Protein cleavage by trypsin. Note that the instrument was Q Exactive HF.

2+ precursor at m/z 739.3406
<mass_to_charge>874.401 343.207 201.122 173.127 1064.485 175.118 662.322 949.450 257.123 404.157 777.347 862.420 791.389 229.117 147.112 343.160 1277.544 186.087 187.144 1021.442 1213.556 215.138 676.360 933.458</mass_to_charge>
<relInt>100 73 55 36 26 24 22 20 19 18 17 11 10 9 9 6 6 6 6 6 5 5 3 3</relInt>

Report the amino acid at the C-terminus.
Arginine (R).

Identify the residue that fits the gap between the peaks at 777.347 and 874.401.
It works out to 97.054, which fits proline (P) (residue mass 97.053).

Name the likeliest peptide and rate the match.
* TVAGQM(ox)PDGFDPAR, secure, 99%

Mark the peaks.
a2: 173.127
y1: 175.118
GQ internal: 186.087
b2: 201.122
AGQ internal: 257.123
y3: 343.207
AGQM(ox) internal: 404.157
y6: 662.322
y7: 777.347
y8: 874.401
y9: 1021.442
y12-CH4SO: 1213.556
y12: 1277.544

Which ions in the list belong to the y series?
y1, y3, y6, y7, y8, y9 and y12.